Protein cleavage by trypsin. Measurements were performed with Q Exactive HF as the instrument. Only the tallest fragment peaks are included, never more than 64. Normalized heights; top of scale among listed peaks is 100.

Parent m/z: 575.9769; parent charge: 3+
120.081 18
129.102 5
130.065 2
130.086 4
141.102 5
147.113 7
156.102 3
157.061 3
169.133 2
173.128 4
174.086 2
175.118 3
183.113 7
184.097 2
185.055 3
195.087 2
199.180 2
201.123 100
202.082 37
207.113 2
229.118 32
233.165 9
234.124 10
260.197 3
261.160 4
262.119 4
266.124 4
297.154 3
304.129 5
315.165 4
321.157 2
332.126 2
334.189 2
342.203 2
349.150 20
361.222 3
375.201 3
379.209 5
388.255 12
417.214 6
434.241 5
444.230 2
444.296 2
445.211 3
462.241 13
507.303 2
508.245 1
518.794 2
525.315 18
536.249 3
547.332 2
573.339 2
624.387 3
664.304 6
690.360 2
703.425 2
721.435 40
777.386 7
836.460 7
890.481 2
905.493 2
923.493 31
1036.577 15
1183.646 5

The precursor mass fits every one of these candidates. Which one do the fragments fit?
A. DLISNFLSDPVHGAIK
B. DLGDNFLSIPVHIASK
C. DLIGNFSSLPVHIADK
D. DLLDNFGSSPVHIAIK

Chosen: A (DLISNFLSDPVHGAIK). How many b and y ions does each candidate match? 14 for A, 2 for B, 3 for C and 4 for D.

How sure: 0.99
Identified fragments:
imm. F: 120.081
y1-H2O: 129.102
y1-NH3: 130.086
y1: 147.113
internal SN-CO: 174.086
internal HG: 195.087
a2: 201.123
internal SN: 202.082
b2: 229.118
internal FL-CO: 233.165
internal NF-CO: 234.124
y2: 260.197
internal FL: 261.160
internal NF: 262.119
internal HGA: 266.124
internal ISN-H2O: 297.154
internal ISN: 315.165
internal PVH: 334.189
b3: 342.203
internal SNF: 349.150
y7++: 361.222
internal NFL: 375.201
internal HGAI: 379.209
y4: 388.255
y13+++: 462.241
y10++: 518.794
y5: 525.315
y6: 624.387
y7: 721.435
y8: 836.460
y9: 923.493
y10: 1036.577
y11: 1183.646